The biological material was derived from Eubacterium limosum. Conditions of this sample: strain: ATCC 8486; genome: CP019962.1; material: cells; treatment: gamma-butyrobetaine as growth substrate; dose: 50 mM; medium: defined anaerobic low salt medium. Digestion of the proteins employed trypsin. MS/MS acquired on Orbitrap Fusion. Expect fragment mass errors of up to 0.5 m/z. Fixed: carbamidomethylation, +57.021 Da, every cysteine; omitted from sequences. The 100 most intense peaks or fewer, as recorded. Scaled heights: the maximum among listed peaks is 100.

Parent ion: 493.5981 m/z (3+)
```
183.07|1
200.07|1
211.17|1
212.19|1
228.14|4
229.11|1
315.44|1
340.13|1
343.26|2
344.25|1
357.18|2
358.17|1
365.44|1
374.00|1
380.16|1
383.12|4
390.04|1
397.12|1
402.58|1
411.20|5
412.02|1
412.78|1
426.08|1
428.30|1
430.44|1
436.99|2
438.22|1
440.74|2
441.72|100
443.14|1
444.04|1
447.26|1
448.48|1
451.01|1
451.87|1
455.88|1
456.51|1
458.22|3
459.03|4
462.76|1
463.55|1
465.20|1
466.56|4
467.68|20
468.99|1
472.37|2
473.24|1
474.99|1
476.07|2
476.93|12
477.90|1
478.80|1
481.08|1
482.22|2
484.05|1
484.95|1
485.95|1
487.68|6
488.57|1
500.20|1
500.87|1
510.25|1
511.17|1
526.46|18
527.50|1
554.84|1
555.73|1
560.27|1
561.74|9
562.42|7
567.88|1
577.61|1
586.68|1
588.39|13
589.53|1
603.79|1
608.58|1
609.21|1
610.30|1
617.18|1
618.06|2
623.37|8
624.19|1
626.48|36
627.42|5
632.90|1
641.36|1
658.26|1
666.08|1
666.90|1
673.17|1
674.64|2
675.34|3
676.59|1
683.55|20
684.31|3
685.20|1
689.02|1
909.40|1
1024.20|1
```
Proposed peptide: INEAVMNQHVPVK
ID confidence: 99%
Competing matches: none close
Monoisotopic mass: 1477.7711 Da
Intensity explained: 59%
Bonds covered: 5 of 12
Protein: 1-deoxy-D-xylulose 5-phosphate reductoisomerase (dxr, A0AAC9W466)
Position in protein: 349-361
Organism: Eubacterium limosum
Labelled peaks:
- b(8)-H2O^2, 441.72
- y(11)^2, 626.48
- y(12)^2, 683.55
- y(9)^2, 526.46
- y(8)^2, 476.93
- y(10)^2, 561.74
- parent-H2O^3, 487.68
- b(3), 357.18
- b(3) M+1, 358.17